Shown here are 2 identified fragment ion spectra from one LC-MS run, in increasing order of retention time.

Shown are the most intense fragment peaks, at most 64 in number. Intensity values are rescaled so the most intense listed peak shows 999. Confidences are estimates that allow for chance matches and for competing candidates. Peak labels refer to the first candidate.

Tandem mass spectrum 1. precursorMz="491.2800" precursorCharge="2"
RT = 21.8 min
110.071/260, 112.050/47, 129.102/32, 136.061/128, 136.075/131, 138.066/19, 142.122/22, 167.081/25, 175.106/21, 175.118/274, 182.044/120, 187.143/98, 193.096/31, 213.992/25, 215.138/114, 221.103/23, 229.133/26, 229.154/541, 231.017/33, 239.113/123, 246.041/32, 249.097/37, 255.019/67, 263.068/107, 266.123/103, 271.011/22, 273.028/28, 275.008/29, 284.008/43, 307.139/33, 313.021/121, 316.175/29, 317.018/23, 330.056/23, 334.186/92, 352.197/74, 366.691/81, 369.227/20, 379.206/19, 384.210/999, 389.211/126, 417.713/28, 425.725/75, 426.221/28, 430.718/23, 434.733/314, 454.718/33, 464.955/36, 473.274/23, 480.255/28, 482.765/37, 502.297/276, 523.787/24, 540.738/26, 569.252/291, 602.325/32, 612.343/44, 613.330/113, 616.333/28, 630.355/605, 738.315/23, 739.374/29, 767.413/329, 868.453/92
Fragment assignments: H immonium at 110.071; y_1+ at 175.118; a_2+ at 187.143; b_2+ at 215.138; TH-H2O internal at 221.103; TH internal at 239.113; HQ internal at 266.123; b_3-H2O+ at 334.186; b_3+ at 352.197; HQI internal at 379.206; y_6++ at 384.210; y_3+ at 389.211; y_7-H2O++ at 425.725; y_7-NH3++ at 426.221; y_7++ at 434.733; b_4+ at 480.255; parent-NH3++ at 482.765; y_4+ at 502.297; y_5-H2O+ at 612.343; y_5-NH3+ at 613.330; y_5+ at 630.355; y_6+ at 767.413; y_7+ at 868.453
Sequence: ITHQIVDR
Chance of being right: 90%
From protein: Pescadillo homolog (PES1, O00541)
Residues the ladder does not order: V6-D7

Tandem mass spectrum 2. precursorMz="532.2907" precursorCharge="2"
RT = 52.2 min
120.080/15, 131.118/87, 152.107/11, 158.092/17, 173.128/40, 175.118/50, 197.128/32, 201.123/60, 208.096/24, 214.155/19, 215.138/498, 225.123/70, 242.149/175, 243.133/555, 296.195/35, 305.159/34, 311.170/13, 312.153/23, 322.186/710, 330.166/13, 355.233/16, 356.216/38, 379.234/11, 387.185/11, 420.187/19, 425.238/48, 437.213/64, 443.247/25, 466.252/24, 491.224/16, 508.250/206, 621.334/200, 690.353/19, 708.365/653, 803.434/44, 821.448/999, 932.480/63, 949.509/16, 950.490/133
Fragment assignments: F immonium at 120.080; y_1-NH3+ at 158.092; LS-CO internal at 173.128; y_1+ at 175.118; LS internal at 201.123; a_2+ at 215.138; b_2-H2O+ at 225.123; b_2+ at 243.133; y_2-NH3+ at 305.159; y_5++ at 311.170; Q[+0.9840]LS-H2O internal at 312.153; y_2+ at 322.186; Q[+0.9840]LS internal at 330.166; b_3+ at 356.216; SLAD internal at 387.185; y_3-NH3+ at 420.187; b_4-H2O+ at 425.238; y_3+ at 437.213; b_4+ at 443.247; y_4-NH3+ at 491.224; y_4+ at 508.250; y_5+ at 621.334; y_6-H2O+ at 690.353; y_6+ at 708.365; y_7-H2O+ at 803.434; y_7+ at 821.448; y_8-H2O+ at 932.480; y_8+ at 950.490
Sequence: LQ[+0.9840]LSLADFR
Chance of being right: 99%
From protein: Pescadillo homolog (PES1, O00541)
Residues the ladder does not order: none

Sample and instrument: The sample is from Homo sapiens. Proteins were digested with trypsin. Precursors were fragmented using HCD.